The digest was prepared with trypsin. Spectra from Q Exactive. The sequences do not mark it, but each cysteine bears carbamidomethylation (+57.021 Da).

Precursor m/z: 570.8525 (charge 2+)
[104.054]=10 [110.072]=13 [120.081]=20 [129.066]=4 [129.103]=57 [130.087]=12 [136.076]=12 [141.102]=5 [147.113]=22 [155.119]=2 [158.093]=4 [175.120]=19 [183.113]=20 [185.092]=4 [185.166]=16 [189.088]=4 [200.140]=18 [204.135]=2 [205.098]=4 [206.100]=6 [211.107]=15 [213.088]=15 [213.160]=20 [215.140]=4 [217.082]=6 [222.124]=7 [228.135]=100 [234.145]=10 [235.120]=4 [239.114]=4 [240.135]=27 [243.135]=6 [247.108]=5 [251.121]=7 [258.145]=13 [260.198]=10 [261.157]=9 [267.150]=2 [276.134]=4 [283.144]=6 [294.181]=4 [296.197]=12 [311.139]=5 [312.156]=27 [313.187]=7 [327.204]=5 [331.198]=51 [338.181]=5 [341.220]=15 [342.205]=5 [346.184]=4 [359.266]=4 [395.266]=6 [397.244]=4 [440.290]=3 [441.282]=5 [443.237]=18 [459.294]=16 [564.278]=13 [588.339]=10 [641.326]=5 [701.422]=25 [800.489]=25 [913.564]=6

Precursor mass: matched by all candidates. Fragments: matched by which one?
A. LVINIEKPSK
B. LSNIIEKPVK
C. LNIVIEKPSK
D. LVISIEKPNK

Choice C (LNIVIEKPSK).

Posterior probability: 99%
Peak labels: 147.113 y1 +K | 234.145 y2 +S | 331.198 y3 +P | 459.294 y4 +K | 588.339 y5 +E | 701.422 y6 +I | 800.489 y7 +V | 913.564 y8 +I | 228.135 b2 +LN | 341.220 b3 +I | 440.290 b4 +V | 129.103 y1-H2O | 130.087 y1-NH3 | 313.187 y3-H2O | 441.282 y4-H2O | 342.205 y6-H2O²⁺ | 211.107 b2-NH3 | 397.244 b7-NH3²⁺ | 200.140 a2 | 185.092 PS internal | 185.166 IV-CO internal | 213.160 IV internal | 215.140 IE-CO internal | 240.135 EK-H2O internal | 243.135 IE internal | 258.145 EK internal | 327.204 NIV internal